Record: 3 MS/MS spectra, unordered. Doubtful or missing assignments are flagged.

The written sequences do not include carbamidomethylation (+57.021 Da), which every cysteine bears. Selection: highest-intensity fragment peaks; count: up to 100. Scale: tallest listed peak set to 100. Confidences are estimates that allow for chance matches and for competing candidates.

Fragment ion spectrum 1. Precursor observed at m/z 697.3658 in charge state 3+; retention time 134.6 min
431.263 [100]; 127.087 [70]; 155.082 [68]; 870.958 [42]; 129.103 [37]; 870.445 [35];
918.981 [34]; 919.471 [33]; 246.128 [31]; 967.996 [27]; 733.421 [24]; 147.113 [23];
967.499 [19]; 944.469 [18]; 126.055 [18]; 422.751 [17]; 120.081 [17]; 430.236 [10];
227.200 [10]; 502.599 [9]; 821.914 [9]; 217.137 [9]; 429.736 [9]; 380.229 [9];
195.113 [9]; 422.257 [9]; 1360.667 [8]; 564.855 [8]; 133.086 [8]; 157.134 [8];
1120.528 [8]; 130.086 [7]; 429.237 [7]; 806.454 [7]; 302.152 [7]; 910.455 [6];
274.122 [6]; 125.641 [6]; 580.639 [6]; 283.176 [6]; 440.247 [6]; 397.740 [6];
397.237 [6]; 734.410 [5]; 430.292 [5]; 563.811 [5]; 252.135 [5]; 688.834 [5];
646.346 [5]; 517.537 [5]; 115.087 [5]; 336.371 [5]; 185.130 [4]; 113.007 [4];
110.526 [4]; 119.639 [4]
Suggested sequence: GPPGPMGLTGRPGPVGGPGSSGAK picked at isotope +2
Probability: 0.60
Could also be: none found
Neutral mass: 2089.076 Da (M+2 peak)
Peak assignments: y1+ at 147.113, y21++ at 918.981, y22++ at 967.499, b2+ at 155.082, b3+ at 252.135, y1-H2O+ at 129.103, y1-NH3+ at 130.086, y21-NH3++ at 910.455, a2+ at 127.087, int MGL at 302.152, y22++ 13C at 967.996

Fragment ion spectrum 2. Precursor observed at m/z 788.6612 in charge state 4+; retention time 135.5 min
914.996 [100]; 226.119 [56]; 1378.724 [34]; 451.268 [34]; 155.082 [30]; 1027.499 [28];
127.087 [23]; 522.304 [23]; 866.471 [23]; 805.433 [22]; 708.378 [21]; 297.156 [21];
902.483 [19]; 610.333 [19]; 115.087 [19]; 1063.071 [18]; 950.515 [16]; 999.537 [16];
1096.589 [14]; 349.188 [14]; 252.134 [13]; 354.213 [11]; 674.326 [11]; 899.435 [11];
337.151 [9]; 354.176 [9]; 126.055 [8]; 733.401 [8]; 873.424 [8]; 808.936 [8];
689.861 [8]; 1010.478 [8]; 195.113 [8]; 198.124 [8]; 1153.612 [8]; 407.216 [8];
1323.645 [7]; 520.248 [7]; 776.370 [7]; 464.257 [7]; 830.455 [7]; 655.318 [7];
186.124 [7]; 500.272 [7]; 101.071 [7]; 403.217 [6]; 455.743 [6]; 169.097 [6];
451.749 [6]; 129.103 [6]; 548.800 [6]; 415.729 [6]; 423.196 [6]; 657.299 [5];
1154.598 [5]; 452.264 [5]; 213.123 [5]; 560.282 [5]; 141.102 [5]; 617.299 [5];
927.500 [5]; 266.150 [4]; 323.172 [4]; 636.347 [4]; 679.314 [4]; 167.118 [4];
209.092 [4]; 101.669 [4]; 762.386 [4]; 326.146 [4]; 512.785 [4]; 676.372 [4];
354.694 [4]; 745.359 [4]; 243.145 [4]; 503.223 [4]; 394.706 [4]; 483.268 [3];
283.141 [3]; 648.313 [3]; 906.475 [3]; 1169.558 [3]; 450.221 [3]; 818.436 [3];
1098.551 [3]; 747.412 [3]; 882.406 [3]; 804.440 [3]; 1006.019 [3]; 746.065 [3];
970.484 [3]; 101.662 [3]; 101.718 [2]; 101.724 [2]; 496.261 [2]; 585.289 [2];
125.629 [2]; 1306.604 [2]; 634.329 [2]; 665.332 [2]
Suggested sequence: not identified
Neutral mass: 3150.616 Da

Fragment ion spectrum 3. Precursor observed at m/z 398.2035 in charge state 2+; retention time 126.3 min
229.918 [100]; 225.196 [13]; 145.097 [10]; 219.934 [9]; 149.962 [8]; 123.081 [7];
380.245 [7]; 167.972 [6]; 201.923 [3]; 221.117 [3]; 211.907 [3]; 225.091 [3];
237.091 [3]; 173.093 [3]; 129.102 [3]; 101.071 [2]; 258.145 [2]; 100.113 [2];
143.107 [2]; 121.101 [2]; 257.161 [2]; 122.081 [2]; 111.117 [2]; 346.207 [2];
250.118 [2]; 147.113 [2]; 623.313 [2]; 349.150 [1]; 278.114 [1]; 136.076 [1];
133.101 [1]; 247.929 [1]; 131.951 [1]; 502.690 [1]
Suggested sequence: no reliable match
Neutral mass: 794.392 Da

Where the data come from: Species listed for the study: Mycobacterium tuberculosis and Homo sapiens. Proteins digested by filter-aided sample preparation (FASP) with trypsin; shotgun LC-MS/MS on an Ultimate 3000 nano-LC coupled to a Q Exactive mass spectrometer, data-dependent acquisition. Enzyme: trypsin. These are HCD spectra acquired on Q Exactive.